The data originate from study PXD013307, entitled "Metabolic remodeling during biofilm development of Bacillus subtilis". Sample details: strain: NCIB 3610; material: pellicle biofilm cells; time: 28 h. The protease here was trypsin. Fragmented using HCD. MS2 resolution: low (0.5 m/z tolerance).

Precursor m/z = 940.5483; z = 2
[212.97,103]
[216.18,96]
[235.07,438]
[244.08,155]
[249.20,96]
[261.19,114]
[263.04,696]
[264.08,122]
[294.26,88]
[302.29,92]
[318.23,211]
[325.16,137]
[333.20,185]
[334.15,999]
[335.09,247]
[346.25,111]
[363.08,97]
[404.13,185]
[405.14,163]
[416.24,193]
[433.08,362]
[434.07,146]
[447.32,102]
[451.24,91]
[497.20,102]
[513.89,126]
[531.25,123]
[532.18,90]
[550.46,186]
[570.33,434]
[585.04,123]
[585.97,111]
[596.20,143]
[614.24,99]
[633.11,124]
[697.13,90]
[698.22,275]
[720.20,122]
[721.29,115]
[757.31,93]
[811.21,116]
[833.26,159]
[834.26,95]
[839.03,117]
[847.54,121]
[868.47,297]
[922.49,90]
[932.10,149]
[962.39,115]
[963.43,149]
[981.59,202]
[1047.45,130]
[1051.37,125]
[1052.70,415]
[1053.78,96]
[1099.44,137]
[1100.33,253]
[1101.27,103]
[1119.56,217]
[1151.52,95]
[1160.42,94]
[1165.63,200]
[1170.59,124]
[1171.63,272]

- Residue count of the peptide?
  19 residues.

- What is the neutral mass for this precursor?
  Neutral mass = 2 × (m/z − 1.00728) = 1879.082 Da.

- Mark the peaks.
  570.33 y6, 868.47 y9, 981.59 y10, 1052.70 y11, 1165.63 y12, 244.08 b2, 531.25 b5, 698.22 b7-NH3, 1053.78 y11 iso1

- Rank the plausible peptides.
  1. NEGTEALLALGIKPVGAVK (confident, 99%)

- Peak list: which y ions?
  y6, y9, y10, y11 and y12.

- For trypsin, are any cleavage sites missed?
  No site was missed.

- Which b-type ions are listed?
  b2 and b5.

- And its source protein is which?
  Probable siderophore-binding lipoprotein YfiY (yfiY, O31567), residues 62 to 80.